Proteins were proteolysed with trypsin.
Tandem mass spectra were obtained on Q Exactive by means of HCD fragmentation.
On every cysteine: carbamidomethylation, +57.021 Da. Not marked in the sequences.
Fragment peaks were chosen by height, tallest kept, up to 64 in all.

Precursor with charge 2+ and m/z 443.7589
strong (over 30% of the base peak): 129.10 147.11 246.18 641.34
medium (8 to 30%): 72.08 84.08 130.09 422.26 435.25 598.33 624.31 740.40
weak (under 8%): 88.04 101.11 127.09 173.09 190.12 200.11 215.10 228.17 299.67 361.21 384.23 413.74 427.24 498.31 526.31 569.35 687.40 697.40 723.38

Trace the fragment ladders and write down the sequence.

The precursor is at m/z 443.7589, its charge is 2+, and its neutral mass is 885.503 Da.

y-ion series, C-terminus onward, starting at 19.018 (water plus a proton):
y1 147.11: +128.09 = K
y2 246.18: +99.07 = V
y3 361.21: +115.03 = D
y 687.40: +326.19 = an unread stretch
End of the y ladder to MH+: 199.11 = a gap, perhaps A + Q

Reading from the N-terminal end, the b series starts at a proton (1.007):
b 200.11: +199.10 = a gap, perhaps A + Q
b 427.24: +227.13 = a gap, perhaps A + R, or L/I + N, or Q + V
b 526.31: +99.07 = V
b 641.34: +115.03 = D
b 740.40: +99.06 = V
Final b -> MH+ less water: 128.10 = K

So far the sequence reads <gap 199.10><gap 227.13>VDVK, with masses in place of the unread parts.

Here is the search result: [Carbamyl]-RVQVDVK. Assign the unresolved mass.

[Carbamyl]-R weighs 199.107, for the gap of 199.10.
VQ weighs 227.127, for the gap of 227.13.
Calculated mass 885.503 Da; observed 885.503 Da.

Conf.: 90%
Peak assignments: 641.34 (b5); 246.18 (y2); 147.11 (y1); 129.10 (y1-H2O); 72.08 (Imm-V); 130.09 (y1-NH3); 624.31 (b5-NH3); 740.40 (b6); 435.25 (precursor-NH3^2); 84.08 (Imm-K-NH3); 228.17 (y2-H2O); 427.24 (b3); 526.31 (b4); 88.04 (Imm-D); 723.38 (b6-NH3); 215.10 (int(VD)); 361.21 (y3); 101.11 (Imm-K); 498.31 (a4); 687.40 (y6); 200.11 (b1)